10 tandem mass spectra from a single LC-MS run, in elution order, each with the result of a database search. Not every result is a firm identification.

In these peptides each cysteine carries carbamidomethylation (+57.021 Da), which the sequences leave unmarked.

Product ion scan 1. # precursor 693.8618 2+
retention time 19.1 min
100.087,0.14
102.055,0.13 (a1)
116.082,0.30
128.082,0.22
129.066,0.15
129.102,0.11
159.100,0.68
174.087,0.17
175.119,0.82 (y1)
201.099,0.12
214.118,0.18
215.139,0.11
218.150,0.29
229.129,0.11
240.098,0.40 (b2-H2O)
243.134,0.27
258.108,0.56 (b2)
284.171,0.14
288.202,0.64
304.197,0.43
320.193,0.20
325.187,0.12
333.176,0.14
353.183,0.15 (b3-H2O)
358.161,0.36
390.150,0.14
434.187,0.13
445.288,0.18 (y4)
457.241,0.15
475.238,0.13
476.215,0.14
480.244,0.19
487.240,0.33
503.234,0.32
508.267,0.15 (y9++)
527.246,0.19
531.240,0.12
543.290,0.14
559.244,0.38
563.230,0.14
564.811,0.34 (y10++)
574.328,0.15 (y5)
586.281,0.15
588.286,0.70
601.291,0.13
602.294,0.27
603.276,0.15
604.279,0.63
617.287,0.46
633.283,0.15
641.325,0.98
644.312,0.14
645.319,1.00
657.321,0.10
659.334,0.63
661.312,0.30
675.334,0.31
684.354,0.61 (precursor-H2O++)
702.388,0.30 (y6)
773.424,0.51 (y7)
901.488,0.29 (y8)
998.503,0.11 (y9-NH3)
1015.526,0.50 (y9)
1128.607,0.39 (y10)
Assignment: EQLNQAQEAAKR isolated at M+1 (prob. 99%)
Chemical formula: C56H96N20O21
Share of listed intensity explained: 29%
Observed mass: 1385.709 Da (M+1 peak)
Order taken from the database: E1-Q2, A9-K11

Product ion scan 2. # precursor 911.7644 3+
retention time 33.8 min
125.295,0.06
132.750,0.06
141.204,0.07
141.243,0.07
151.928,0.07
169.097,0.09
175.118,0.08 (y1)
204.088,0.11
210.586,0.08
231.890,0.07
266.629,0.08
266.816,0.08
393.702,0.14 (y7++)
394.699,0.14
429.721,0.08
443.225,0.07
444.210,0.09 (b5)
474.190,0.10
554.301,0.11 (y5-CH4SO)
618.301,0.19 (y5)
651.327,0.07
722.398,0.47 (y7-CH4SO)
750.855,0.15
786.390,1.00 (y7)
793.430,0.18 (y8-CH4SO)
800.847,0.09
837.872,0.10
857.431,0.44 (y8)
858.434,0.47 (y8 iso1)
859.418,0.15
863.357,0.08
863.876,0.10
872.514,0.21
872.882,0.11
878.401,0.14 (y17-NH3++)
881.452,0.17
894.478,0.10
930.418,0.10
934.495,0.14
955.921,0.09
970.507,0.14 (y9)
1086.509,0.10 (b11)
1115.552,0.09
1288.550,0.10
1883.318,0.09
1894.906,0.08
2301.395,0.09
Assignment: VGGTEEEGKAQSNSQNGSIAPAPAM(+15.99)QR isolated at M+3 (prob. 30%); alternatively VGGTEEEGKAQSN(+0.98)SQNGSIAPAPAM(+15.99)QR isolated at M+2 (prob. 30%); alternatively VGGTEEEGKAQSNSQN(+0.98)GSIAPAPAM(+15.99)QR isolated at M+2 (prob. 25%)
Deamidation and a 13C precursor both add about 1 Da.
Observed mass: 2732.271 Da (M+3 peak)

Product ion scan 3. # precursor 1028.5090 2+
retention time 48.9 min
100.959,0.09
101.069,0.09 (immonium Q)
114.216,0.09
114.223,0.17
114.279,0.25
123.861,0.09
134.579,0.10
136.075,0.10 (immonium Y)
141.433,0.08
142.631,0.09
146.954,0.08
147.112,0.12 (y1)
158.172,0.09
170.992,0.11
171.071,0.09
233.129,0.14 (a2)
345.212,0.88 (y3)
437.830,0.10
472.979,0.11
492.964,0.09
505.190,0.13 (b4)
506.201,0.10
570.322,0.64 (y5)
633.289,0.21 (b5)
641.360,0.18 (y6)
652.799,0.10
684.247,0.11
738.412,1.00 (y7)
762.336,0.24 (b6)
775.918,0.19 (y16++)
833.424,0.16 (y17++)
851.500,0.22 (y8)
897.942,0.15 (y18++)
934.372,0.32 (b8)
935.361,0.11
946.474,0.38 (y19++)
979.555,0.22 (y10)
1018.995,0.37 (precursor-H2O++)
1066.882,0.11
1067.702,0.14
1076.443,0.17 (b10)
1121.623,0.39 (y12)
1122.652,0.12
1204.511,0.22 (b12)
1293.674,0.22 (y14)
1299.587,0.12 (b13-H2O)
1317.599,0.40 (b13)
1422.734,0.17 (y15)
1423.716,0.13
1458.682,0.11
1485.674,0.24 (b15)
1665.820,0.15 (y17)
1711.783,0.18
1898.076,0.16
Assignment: YPEDKEGDAAGALPAPQPTK isolated at M+1 (prob. 99%)
Chemical formula: C90H139N23O32
Share of listed intensity explained: 72%
Observed mass: 2055.003 Da (M+1 peak)
Order taken from the database: G7-D8, G11-A12, P16-Q17, P18-T19

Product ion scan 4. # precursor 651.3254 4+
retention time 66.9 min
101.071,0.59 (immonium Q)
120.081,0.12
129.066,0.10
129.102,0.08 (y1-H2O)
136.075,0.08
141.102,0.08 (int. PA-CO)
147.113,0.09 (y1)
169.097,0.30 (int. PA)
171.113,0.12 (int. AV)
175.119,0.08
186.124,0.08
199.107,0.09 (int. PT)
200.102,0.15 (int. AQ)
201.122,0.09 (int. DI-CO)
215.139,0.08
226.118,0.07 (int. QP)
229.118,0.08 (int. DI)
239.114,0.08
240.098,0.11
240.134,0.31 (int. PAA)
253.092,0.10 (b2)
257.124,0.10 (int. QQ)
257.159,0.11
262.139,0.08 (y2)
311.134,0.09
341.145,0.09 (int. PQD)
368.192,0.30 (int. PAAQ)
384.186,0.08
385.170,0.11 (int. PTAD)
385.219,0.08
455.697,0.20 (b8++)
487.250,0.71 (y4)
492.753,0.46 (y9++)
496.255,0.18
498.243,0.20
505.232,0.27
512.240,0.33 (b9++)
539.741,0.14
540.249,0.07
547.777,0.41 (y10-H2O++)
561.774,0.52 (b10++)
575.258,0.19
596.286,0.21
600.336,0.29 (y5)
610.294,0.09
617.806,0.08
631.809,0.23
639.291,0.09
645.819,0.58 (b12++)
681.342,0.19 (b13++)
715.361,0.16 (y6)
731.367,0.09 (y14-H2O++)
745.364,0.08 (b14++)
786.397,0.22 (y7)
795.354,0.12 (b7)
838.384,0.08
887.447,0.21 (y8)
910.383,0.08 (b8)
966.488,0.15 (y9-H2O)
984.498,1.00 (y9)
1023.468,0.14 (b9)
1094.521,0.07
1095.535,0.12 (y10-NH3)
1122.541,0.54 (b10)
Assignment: HDEKDAVDIVPAAQQPTADLPQDK isolated at M+1 (prob. 99%)
Chemical formula: C111H177N31O41
Share of listed intensity explained: 76%
Observed mass: 2601.272 Da (M+1 peak)
Order taken from the database: H1-D2, E3-V7, P11-A12, P21-Q22

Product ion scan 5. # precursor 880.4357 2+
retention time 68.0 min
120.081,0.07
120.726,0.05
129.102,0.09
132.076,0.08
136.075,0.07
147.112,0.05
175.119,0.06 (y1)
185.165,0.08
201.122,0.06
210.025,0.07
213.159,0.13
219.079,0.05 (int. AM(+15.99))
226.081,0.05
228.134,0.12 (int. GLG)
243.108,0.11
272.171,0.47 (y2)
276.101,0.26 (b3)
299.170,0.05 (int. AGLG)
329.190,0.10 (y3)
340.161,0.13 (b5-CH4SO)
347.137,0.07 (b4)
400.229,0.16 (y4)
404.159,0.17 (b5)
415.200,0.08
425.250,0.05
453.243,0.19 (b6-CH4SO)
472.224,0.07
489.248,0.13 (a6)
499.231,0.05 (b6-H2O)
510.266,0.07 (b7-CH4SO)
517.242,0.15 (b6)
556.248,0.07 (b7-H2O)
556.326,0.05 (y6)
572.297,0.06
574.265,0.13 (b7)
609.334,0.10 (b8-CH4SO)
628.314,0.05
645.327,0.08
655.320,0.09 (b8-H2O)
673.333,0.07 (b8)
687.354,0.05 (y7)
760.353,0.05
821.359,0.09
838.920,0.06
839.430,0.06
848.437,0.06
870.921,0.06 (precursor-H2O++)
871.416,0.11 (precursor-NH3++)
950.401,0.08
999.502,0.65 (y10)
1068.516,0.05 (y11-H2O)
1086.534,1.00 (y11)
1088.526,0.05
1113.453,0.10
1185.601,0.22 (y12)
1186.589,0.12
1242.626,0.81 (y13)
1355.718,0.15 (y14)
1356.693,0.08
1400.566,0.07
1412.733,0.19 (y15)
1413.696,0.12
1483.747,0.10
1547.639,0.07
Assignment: GAM(+15.99)AGLGVSPSQMGVAGPR isolated at M+1 (prob. 99%)
Chemical formula: C72H123N23O24S2
Share of listed intensity explained: 71%
Observed mass: 1758.857 Da (M+1 peak)
Order taken from the database: G1-M3, P10-Q12, G14-V15

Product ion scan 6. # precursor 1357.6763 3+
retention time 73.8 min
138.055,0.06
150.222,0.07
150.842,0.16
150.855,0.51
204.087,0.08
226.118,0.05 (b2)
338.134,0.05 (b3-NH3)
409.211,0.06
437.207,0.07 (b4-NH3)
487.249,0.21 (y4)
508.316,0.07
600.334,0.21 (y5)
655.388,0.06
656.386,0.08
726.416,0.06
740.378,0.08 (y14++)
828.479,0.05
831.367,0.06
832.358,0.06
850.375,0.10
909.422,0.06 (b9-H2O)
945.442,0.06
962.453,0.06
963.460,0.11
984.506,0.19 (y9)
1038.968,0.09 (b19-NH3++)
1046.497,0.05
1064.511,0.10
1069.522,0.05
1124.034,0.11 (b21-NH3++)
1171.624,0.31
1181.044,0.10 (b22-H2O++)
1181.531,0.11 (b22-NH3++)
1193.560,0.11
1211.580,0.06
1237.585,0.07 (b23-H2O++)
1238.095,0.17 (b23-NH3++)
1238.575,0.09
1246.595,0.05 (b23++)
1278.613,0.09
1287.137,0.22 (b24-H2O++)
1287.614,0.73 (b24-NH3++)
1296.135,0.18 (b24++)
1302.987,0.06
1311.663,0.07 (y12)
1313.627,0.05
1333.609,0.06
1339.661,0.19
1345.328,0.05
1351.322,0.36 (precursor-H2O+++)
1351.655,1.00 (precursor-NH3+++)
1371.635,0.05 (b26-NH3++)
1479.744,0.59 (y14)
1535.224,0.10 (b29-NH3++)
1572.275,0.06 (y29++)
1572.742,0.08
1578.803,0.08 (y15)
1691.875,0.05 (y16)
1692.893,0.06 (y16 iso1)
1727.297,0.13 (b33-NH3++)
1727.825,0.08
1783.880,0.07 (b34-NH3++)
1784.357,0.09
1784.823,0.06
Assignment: QPEVSASLDTSPEKHDEKDAVDIVPAAQQPTADLPQDK isolated at M+1 (prob. 60%)
Observed mass: 4070.007 Da (M+1 peak)

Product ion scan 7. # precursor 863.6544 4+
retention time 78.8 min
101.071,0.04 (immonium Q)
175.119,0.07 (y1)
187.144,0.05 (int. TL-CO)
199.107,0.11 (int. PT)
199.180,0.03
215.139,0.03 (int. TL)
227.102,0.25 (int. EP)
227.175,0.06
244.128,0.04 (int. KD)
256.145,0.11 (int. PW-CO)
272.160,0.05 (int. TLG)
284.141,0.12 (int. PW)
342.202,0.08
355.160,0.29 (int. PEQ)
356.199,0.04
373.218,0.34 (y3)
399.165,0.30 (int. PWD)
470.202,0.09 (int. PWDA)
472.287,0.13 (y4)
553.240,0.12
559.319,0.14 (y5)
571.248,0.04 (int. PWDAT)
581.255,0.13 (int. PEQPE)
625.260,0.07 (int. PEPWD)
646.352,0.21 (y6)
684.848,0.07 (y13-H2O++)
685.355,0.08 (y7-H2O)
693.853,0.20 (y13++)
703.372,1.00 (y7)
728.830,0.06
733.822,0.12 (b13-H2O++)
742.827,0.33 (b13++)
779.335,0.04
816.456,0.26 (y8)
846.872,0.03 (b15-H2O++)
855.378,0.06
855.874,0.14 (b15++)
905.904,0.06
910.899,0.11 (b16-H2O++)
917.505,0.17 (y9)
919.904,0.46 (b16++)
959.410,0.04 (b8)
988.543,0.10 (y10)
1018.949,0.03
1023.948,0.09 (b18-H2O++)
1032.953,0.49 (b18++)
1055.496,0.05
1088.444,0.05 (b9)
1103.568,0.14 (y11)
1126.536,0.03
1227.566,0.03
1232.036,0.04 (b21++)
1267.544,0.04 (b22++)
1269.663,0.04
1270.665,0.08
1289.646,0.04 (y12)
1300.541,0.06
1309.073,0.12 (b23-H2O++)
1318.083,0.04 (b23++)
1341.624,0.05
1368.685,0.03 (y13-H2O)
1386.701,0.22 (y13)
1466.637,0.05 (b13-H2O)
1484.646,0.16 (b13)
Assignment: EADEDRKDEPDALPEQPEPWDATLGSSVPTR isolated at M+1 (prob. 99%)
Chemical formula: C146H224N40O57
Share of listed intensity explained: 89%
Observed mass: 3450.588 Da (M+1 peak)
Order taken from the database: E1-D8, P10-L13, P14-E15, P17-E18, P29-T30

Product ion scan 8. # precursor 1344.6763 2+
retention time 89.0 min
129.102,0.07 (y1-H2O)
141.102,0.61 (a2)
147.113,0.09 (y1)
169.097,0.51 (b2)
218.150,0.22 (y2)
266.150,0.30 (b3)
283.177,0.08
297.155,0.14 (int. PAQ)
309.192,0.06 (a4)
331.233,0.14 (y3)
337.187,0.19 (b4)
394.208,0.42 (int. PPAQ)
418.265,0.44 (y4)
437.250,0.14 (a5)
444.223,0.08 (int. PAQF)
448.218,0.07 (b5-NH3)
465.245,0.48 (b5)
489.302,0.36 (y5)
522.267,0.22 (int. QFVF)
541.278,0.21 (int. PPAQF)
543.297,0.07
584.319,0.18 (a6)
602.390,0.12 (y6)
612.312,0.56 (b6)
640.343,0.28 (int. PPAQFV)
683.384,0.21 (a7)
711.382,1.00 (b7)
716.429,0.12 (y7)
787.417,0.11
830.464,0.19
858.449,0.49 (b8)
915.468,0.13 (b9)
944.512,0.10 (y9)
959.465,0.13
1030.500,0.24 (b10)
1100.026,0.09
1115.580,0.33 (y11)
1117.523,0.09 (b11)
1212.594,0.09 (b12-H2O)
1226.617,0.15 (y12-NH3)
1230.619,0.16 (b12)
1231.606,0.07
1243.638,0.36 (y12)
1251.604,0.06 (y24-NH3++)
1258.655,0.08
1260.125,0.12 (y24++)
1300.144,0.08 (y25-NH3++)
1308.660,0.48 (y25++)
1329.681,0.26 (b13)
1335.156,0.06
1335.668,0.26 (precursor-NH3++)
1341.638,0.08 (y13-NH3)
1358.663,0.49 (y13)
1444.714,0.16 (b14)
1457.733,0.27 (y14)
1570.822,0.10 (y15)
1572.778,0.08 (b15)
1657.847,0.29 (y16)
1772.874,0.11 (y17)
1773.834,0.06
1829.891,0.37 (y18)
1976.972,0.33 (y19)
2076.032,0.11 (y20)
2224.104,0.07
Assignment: APPAQFVFGDSLVDQGNNNNLASLAK isolated at M+1 (prob. 99%)
Chemical formula: C118H183N33O39
Share of listed intensity explained: 93%
Observed mass: 2687.338 Da (M+1 peak)
Order taken from the database: G16-N17

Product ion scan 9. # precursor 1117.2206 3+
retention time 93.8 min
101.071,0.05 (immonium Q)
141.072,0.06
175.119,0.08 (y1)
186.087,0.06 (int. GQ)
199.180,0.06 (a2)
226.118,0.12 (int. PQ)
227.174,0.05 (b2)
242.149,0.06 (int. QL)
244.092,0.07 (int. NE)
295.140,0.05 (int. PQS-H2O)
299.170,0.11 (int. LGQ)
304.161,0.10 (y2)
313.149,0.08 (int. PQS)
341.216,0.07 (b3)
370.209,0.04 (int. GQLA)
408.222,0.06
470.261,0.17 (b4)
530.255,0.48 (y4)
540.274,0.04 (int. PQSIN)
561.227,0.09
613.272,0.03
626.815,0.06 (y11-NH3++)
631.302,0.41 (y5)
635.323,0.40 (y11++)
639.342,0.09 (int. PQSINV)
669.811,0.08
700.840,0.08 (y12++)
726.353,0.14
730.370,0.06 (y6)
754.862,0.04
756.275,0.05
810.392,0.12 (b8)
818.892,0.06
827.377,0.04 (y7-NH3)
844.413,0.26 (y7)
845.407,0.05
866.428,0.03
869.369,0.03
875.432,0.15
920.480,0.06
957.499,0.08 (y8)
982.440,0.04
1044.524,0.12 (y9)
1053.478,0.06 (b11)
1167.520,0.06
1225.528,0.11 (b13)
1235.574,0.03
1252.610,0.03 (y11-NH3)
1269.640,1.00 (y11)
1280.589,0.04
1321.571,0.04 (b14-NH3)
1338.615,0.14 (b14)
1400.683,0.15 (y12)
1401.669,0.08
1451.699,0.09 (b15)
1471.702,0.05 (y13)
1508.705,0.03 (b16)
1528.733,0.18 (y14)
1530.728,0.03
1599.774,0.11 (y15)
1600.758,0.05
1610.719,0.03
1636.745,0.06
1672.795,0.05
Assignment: LINEPGGEGGEGDLLGQLAGAMPQSINVTPEER isolated at M+1 (prob. 99%)
Chemical formula: C141H230N40O52S
Share of listed intensity explained: 79%
Observed mass: 3348.640 Da (M+1 peak)
Order taken from the database: P5-E8, G9-E11, G12-D13, Q17-L18, P23-Q24, P30-E31

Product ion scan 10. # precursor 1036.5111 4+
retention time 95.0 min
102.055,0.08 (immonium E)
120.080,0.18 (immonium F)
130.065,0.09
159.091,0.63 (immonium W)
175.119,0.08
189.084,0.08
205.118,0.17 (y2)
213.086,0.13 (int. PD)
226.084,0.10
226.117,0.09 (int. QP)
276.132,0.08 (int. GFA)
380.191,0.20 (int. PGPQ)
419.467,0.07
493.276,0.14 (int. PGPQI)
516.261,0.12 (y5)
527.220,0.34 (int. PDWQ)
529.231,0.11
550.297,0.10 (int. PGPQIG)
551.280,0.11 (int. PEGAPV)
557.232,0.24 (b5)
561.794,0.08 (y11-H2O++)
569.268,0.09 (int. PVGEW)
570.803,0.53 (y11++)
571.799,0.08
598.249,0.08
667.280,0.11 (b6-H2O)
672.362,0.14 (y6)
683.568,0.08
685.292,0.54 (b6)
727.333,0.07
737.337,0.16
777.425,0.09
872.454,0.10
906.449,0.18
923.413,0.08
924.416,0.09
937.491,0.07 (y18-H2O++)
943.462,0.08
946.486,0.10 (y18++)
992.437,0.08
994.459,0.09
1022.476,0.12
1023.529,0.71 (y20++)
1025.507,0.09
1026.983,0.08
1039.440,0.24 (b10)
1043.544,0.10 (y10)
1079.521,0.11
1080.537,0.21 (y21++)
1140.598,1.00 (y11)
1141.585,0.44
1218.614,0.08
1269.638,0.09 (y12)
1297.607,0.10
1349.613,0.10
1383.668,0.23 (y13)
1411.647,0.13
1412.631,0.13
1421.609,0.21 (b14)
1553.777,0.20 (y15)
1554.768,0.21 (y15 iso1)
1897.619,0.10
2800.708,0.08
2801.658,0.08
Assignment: ASPDWQPEGAPVGEWVGFANPGPQIGINEPNGTVRPDVSV isolated at M+2 (prob. 90%)
Chemical formula: C185H274N50O59
Share of listed intensity explained: 69%
Observed mass: 4142.015 Da (M+2 peak)
Order taken from the database: A1-W5, P7-A10, P11-E14, W15-A19, P21-G22, P23-I25, G26-I27, N31-V34, P36-V38, S39-V40

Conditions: Sample species: Marchantia polymorpha. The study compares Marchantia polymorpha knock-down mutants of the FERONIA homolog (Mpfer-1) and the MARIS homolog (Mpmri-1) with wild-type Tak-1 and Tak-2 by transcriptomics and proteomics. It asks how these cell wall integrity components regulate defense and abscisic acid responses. The proteins were cleaved with trypsin. Instrument and fragmentation method: Q Exactive Plus, HCD.